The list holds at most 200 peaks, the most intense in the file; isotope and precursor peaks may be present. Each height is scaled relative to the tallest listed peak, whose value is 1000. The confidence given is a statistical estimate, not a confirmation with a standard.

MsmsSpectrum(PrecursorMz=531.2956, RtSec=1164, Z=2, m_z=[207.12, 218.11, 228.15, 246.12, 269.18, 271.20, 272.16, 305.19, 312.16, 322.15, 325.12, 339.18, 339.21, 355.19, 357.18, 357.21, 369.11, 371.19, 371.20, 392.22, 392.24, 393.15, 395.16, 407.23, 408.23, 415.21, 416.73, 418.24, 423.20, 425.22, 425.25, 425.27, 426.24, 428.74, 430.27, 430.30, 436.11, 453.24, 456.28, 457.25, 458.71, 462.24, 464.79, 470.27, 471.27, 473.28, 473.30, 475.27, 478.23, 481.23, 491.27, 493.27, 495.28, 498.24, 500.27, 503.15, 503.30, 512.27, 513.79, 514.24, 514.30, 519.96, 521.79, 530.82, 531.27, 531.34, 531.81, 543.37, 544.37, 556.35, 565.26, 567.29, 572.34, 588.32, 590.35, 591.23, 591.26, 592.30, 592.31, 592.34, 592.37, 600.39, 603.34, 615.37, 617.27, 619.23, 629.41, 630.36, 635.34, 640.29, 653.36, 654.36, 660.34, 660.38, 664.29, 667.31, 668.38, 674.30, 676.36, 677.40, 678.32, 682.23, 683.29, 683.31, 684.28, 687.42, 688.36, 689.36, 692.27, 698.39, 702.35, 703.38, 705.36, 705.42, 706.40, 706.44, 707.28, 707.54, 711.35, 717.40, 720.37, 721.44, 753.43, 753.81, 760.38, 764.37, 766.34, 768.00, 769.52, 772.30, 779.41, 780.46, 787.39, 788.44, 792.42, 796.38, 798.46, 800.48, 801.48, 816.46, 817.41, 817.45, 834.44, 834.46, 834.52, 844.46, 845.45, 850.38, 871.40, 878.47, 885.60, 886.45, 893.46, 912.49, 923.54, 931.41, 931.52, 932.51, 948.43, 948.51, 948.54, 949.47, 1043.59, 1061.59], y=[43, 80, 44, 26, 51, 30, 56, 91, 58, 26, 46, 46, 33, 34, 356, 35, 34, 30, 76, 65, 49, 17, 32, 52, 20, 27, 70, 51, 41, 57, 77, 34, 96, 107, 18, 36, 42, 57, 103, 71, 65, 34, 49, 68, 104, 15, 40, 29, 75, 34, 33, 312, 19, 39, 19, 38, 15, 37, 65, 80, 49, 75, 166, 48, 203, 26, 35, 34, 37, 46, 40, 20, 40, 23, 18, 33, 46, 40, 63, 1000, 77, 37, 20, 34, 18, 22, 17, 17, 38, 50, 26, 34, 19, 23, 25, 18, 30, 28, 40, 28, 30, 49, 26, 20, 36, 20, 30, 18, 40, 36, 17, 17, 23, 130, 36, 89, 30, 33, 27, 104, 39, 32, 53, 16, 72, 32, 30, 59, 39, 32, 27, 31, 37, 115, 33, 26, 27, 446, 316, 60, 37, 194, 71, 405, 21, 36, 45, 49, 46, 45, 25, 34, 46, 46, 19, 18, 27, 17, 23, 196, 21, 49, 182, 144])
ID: LNEIVTSGTK
How sure: 99%
Lower-ranked matches: none in contention
Modified residues: none
Molecular formula: C45H80N12O17
Theoretical neutral mass: 1060.5764 Da
Error: +0.2 ppm
Matched intensity: 27%
Backbone bonds with an ion: 6 of 9
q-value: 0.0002
Neutral mass: 1060.577 Da
Stretches of unproven order: S7-K10
Assigned peaks: 392.22 (y4), 493.27 (y5), 592.34 (y6), 705.42 (y7), 834.46 (y8), 948.51 (y9), 357.18 (b3), 816.46 (y8-H2O), 453.24 (b4-NH3), 653.36 (b6-NH3), 1061.59 (prec)

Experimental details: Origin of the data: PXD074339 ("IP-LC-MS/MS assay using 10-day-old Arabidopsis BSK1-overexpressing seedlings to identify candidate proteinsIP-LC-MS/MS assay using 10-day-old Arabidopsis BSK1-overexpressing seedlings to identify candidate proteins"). Species of origin: Arabidopsis thaliana. Seedling proteins extracted in sucrose/Tris buffer, anti-GFP magnetic bead immunoprecipitation, DTT reduction, iodoacetamide alkylation, trypsin digestion; Easy-nLC 1200 coupled to timsTOF Pro LC-MS/MS. Sample details: material: seedlings; time: 10 days; extract: anti-GFP immunoprecipitation. Digestion of the proteins employed trypsin. The mass spectrometer used was timsTOF Pro, with CID as the fragmentation method.